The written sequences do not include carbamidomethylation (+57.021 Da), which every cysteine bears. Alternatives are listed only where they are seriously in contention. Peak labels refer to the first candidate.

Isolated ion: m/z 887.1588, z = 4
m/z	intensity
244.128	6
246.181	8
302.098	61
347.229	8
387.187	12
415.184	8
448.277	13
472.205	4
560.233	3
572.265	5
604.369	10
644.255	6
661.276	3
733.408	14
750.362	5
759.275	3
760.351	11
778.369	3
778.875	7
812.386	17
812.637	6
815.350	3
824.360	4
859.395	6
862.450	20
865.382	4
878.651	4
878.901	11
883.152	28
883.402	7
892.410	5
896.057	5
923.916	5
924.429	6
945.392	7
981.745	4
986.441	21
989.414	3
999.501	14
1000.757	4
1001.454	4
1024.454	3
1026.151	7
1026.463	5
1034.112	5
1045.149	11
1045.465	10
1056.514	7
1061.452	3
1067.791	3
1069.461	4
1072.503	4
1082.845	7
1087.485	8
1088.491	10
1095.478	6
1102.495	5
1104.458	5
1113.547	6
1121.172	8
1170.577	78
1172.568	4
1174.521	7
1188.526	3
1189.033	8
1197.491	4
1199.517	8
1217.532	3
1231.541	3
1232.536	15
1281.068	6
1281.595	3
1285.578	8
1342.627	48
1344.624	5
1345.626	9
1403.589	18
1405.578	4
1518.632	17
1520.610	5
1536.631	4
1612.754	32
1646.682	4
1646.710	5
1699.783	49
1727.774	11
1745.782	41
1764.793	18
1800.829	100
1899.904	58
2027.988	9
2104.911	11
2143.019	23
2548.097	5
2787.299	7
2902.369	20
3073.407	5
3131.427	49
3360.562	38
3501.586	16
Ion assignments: {"244.13": "DK internal", "246.18": "y2", "302.10": "b3", "347.23": "y3", "387.19": "a4", "415.18": "b4", "448.28": "y4", "472.21": "b5", "604.37": "y6", "644.26": "b7", "733.41": "y7", "759.28": "b8", "778.37": "y17^2", "815.35": "b17-NH3^2", "862.45": "y8", "892.41": "y20-NH3^2", "923.92": "b19^2", "986.44": "b10", "999.50": "y9", "1024.45": "b22^2", "1056.51": "y10", "1069.46": "b11-H2O", "1087.49": "b11", "1088.49": "b11+i", "1102.50": "b24^2", "1113.55": "y11", "1170.58": "y12", "1174.52": "b12", "1188.53": "b26^2", "1231.54": "b13", "1342.63": "y14", "1403.59": "b15", "1518.63": "b16", "1612.75": "y18", "1646.71": "b17", "1699.78": "y19", "1727.77": "b18-H2O", "1745.78": "b18", "1800.83": "y20", "1899.90": "y21", "2027.99": "y22", "2104.91": "b23", "2143.02": "y23", "2787.30": "y30", "2902.37": "y31", "3131.43": "y34"}
Sequences that fit:
#1 GEDLGGDDKVTSGGDDKVTSGGGVGDGGGHEEGVTTVK: 99%
Mods: none | Molecular formula: C142H229N43O63 | Error: +0.7 ppm | Bonds covered: 29 of 37 | Taxon: Sordaria macrospora | Precursor neutral mass: 3544.606 Da

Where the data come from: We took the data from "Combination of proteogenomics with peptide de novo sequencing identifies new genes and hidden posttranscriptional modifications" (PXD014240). The material is from Sordaria macrospora. The peptides come from proteins digested with trypsin.